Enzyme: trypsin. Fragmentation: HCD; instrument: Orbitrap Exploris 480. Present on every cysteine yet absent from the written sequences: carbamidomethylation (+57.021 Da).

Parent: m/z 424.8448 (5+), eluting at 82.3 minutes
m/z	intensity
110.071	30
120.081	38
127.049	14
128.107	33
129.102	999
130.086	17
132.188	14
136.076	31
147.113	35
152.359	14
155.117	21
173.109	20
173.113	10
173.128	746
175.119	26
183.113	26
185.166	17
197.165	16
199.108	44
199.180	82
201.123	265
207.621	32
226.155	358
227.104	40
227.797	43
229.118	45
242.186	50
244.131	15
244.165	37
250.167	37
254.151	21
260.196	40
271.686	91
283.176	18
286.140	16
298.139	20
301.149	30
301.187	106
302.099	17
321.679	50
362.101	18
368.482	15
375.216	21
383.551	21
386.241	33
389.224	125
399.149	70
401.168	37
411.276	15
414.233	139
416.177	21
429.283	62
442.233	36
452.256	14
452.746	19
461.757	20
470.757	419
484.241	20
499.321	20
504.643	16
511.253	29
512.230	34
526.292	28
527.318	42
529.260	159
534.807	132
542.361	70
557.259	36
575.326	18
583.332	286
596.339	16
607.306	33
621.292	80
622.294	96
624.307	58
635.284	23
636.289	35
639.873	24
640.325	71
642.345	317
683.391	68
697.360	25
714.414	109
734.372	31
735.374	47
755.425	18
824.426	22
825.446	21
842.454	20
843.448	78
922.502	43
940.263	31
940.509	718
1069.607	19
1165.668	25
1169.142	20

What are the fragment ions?
147.113	y1 +K
244.165	y2 +P
301.187	y3 +G
429.283	y4 +K
542.361	y5 +L
271.686	y5++
714.414	y7 +GD
843.448	y8 +E
940.509	y9 +P
470.757	y9++
534.807	y10++ +K
1165.668	y11 +P
583.332	y11++
389.224	y11+++
639.873	y12++ +I
683.391	y13++ +S
242.186	b2 +IK
414.233	b4 +GD
207.621	b4++
527.318	b5 +L
642.345	b6 +D
321.679	b6++
755.425	b7 +I
842.454	b8 +S
129.102	y1-H2O
130.086	y1-NH3
226.155	y2-H2O
283.176	y3-H2O
922.502	y9-H2O
461.757	y9-H2O++
526.292	y10-NH3++
199.108	b4-NH3++
386.241	a4
499.321	a5
173.128	int IS-CO
183.113	int IS-H2O
201.123	int IS
227.104	int PE
229.118	int DL
286.140	int GDL
301.149	int KGD
302.099	int EGD
399.149	int PEGD
401.168	int GDLD
640.325	int PEGDLK

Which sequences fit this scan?
IKGDLDISIPKPEGDLKGPK (confidence 99%)

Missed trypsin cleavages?
No cut occurred after K2 and K17, so the count is 2.